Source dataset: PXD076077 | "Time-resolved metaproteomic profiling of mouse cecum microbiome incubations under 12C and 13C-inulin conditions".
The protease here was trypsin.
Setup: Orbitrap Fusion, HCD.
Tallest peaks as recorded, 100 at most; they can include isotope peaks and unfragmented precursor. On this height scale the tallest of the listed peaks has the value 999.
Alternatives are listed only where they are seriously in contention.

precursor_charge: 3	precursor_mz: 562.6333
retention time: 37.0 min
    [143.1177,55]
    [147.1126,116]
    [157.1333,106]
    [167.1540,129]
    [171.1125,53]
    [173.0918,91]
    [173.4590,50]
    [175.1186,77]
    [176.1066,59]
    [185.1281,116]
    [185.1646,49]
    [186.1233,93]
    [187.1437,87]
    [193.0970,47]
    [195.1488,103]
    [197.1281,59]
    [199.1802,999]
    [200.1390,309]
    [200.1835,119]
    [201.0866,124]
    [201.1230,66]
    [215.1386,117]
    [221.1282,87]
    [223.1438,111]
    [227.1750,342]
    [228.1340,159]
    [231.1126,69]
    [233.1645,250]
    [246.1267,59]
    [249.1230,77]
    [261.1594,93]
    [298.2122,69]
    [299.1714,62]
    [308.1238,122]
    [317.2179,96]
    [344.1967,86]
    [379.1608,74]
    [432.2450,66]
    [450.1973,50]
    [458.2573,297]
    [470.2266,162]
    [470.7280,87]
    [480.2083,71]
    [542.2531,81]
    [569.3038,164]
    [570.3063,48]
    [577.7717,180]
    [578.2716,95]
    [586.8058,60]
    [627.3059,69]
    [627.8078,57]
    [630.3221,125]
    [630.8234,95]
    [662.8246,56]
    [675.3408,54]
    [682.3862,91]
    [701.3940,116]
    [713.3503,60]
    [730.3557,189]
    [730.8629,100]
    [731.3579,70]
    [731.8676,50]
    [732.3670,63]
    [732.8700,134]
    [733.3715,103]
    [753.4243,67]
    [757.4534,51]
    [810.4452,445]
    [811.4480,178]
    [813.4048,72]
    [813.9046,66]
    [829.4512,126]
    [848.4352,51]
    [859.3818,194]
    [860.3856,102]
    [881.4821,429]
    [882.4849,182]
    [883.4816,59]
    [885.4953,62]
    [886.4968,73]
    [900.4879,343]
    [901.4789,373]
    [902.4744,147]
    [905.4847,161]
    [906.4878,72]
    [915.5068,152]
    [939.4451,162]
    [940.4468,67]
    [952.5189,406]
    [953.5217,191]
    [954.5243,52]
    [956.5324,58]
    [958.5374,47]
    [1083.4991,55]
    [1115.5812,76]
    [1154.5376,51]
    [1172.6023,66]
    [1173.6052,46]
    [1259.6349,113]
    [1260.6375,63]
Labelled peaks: 147.1126 y1; 317.2179 y3; 432.2450 y4; 569.3038 y5; 682.3862 y6; 753.4243 y7; 810.4452 y8; 881.4821 y9; 952.5189 y10; 1115.5812 y11; 1172.6023 y12; 586.8058 y12(2+); 1259.6349 y13; 630.3221 y13(2+); 730.3557 y15(2+); 227.1750 b2; 298.2122 b3; 199.1802 a2; 308.1238 internal SGY; 379.1608 internal SGYA; 200.1835 a2 13C; 570.3063 y5 13C; 630.8234 y13(2+) 13C; 730.8629 y15(2+) 13C; 731.3579 y15(2+) 13C2; 811.4480 y8 13C; 882.4849 y9 13C; 883.4816 y9 13C2; 953.5217 y10 13C; 954.5243 y10 13C2; 1173.6052 y12 13C; 1260.6375 y13 13C
Sequences that fit:
1. IIAESGYAAGAIHDGLK | confident
Chemical formula: C75H120N20O24; Calculated monoisotopic mass: 1684.8784 Da; Mass error: -0.2 ppm; Share of listed intensity explained: 43%; Backbone bonds with an ion: 14 of 16; Precursor neutral mass: 1684.878 Da